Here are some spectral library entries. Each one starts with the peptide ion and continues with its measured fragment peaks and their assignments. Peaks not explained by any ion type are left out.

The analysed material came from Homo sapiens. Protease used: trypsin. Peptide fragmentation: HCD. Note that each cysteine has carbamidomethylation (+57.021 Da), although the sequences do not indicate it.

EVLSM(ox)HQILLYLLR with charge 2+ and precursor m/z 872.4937
[110.071,22] imm. H
[136.076,5] imm. Y
[158.093,7] y1-NH3
[175.119,38] y1
[201.124,48] a2
[211.108,7] b2-H2O
[229.119,28] b2
[266.124,8] int(HQ)
[271.177,6] y2-NH3
[277.155,3] int(LY)
[288.202,7] y2
[324.193,8] b3-H2O
[401.288,27] y3
[492.291,7] int(HQIL)
[564.353,50] y4
[584.865,35] y9²⁺
[626.384,9] y10-CH4SO²⁺
[658.391,5] y10²⁺
[669.898,10] y11-CH4SO²⁺
[670.396,16] y11-CH4SO²⁺ 13C
[677.439,47] y5
[701.901,10] y11²⁺
[758.437,10] y12²⁺
[777.387,9] b7-CH4SO
[790.520,77] y6
[799.456,6] y13-NH3²⁺
[840.496,31] p-CH4SO²⁺
[840.997,35] p-CH4SO²⁺ 13C
[863.486,20] p-H2O²⁺
[903.606,97] y7
[1014.645,19] y8-NH3
[1031.667,100] y8
[1168.727,61] y9
[1251.755,16] y10-CH4SO
[1252.754,17] y10-CH4SO 13C
[1338.790,23] y11-CH4SO
Estimated confidence: high, 99%